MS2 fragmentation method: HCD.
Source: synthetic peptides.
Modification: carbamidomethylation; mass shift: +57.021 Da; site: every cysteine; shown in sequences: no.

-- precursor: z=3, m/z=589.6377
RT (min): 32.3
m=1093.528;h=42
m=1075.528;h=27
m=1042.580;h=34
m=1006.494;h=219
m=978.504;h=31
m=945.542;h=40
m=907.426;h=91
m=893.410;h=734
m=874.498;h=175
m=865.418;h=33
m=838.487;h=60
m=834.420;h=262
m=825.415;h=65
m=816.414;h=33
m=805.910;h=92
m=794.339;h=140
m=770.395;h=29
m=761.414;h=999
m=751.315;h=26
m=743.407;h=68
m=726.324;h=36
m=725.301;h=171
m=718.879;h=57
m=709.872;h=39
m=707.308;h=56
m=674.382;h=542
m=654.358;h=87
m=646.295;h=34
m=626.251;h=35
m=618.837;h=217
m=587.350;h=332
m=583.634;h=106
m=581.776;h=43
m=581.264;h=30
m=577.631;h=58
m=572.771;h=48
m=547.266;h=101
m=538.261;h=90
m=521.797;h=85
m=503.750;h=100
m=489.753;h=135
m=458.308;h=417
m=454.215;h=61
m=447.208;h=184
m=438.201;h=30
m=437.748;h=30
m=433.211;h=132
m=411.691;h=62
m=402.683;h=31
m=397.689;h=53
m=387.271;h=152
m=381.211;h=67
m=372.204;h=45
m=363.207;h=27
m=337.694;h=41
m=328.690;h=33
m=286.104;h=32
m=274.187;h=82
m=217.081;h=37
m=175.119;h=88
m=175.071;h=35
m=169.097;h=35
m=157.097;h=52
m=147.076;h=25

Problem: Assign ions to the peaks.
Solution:
internal SS-CO	147.076
b2	157.097
internal PA	169.097
internal SS	175.071
y1	175.119
internal TD	217.081
y2	274.187
y6-H2O 2+	328.690
y6 2+	337.694
y7-H2O 2+	372.204
y7 2+	381.211
y3	387.271
b9-H2O 2+	402.683
b9 2+	411.691
y8 2+	437.748
b10-H2O 2+	438.201
b10 2+	447.208
y4	458.308
b11 2+	503.750
y10 2+	521.797
b12-H2O 2+	538.261
b12 2+	547.266
b6	581.264
b13-H2O 2+	581.776
prec-H2O 3+	583.634
y5	587.350
b14-H2O 2+	646.295
y6	674.382
b8-H2O	707.308
y7-H2O	743.407
y7	761.414
y15 2+	770.395
y16 2+	805.910
y17-H2O 2+	825.415
y17 2+	834.420
a10	865.418
y8	874.498
b10	893.410
y9	945.542
a11	978.504
b11	1006.494
y10	1042.580
b12	1093.528

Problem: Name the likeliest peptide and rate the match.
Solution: {"VGATDHGSPALSSEALVR": 0.99}

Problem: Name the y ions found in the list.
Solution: y1, y2, y3, y4, y5, y6, y7, y8, y9, y10, y15, y16 and y17.